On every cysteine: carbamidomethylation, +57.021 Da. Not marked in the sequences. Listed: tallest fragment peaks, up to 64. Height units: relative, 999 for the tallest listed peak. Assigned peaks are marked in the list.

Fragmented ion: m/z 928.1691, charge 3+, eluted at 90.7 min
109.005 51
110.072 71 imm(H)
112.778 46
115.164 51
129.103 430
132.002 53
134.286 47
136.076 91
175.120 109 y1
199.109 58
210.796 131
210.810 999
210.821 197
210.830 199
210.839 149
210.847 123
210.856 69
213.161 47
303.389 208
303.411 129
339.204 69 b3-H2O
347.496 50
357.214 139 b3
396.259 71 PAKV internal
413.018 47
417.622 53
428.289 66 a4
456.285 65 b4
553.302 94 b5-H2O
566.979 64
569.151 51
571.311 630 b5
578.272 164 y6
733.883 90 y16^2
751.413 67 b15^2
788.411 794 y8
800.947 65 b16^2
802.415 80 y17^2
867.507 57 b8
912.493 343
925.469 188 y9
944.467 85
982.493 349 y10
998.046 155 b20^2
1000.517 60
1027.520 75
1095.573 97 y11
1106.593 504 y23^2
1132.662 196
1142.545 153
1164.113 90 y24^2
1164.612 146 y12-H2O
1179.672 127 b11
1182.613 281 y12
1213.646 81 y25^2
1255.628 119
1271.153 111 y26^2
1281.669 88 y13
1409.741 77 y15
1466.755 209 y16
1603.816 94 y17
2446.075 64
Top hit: KLDVDPAKVNVHGGAVSIGHPIGMSGAR [0.99]
Modified residues: none; Chemical formula: C120H200N38O36S; Bond coverage: 16 of 27; Protein: Acetyl-CoA acetyltransferase 1, isoform A (Acat1, Q9W3N9); Species: Drosophila melanogaster; Observed mass: 2781.485 Da; Residues whose order the peaks leave open: K1-L2, P6-K8, V9-V11, G14-A15, P21-I22, G23-A27

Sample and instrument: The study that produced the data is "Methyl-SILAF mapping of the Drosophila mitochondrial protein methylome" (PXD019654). The sample analysed here came from Drosophila melanogaster. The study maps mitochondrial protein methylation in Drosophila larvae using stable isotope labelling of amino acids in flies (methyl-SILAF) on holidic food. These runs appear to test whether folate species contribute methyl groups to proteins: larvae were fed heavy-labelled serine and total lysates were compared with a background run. Digestion was done with trypsin. Fragmentation by HCD.